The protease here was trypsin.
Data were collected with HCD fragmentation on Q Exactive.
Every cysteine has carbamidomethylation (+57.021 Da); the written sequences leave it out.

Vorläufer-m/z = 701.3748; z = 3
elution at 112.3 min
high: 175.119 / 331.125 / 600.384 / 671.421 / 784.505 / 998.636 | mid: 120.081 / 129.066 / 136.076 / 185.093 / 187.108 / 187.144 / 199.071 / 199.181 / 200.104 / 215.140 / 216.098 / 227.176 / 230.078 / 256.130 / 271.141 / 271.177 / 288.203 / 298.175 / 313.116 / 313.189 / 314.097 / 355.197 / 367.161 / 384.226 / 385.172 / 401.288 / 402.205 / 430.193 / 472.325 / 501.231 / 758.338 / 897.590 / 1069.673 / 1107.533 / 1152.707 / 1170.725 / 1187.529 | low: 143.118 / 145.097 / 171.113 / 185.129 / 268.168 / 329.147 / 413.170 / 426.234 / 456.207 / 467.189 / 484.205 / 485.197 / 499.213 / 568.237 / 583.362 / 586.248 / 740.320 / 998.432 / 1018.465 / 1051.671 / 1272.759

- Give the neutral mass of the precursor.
  Result 2101.103 Da; calc: (m/z − 1.00728) × 3.

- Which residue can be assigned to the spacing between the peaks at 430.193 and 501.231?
  Here the gap is 71.038, a match for alanine (A) with its residue mass of 71.037.

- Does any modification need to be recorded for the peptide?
  The answer is no.

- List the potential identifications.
  TNDVAGDGTTTATLLAQAIIR [very strong, 99%]

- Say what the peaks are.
  129.066: internal AG; 143.118: internal VA-CO; 171.113: internal VA; 175.119: y1; 185.129: internal LA; 187.144: internal TL-CO; 199.071: b2-NH3; 199.181: internal LL-CO; 200.104: internal AQ; 215.140: internal TL; 216.098: b2; 227.176: internal LL; 230.078: internal ND; 271.141: internal AQA; 271.177: y2-NH3; 288.203: y2; 313.116: b3-H2O; 313.189: internal LAQ; 314.097: b3-NH3; 329.147: internal NDV; 331.125: b3; 384.226: internal LAQA; 401.288: y3; 413.170: b4-NH3; 430.193: b4; 472.325: y4; 484.205: b5-NH3; 501.231: b5; 583.362: y5-NH3; 600.384: y5; 671.421: y6; 784.505: y7; 897.590: y8; 998.636: y9; 1051.671: y10-H2O; 1069.673: y10; 1152.707: y11-H2O; 1170.725: y11; 1187.529: b13-H2O

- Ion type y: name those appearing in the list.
  y1, y2, y3, y4, y5, y6, y7, y8, y9, y10 and y11.

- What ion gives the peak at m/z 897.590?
  What appears at m/z 897.590 is y8, namely the last 8 residues (LLAQAIIR), charge 1+.

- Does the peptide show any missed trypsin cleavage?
  No.